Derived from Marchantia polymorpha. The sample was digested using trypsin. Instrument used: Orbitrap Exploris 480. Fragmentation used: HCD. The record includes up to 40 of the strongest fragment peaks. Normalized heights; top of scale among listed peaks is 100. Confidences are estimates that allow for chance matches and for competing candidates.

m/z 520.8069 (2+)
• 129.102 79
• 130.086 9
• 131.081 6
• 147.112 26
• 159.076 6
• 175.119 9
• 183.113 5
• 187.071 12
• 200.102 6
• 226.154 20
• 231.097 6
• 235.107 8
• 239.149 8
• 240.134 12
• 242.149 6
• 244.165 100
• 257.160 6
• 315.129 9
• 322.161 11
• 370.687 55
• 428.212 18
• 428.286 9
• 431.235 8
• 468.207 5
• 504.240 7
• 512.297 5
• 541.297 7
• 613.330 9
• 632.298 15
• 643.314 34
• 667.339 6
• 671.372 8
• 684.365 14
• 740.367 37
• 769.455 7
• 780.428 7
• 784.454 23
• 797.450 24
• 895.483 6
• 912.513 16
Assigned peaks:
y1 +K	147.11
y2 +P	244.17
y4 +AL	428.29
y6 +QD	671.37
y7 +L	784.45
y8 +Q	912.51
b2 +KQ	257.16
b5 +LQD	613.33
b6 +A	684.37
b7 +L	797.45
y1-H2O	129.10
y1-NH3	130.09
y2-H2O	226.15
y8-NH3	895.48
b2-H2O	239.15
b2-NH3	240.13
b6-NH3	667.34
b7-NH3	780.43
a7	769.46
parent-NH3++	512.30
int DA-CO	159.08
int DA	187.07
int QL	242.15
int QDA	315.13
int LQDA	428.21
Top hit: KQLQDALPK (prob. 99%)
Mods: none
Chemical formula: C46H81N13O14
Calculated monoisotopic mass: 1039.6026 Da
Error: -3.2 ppm
Bond coverage: 7 of 8
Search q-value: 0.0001
Precursor neutral mass: 1039.599 Da
Stretches of unproven order: Q4-D5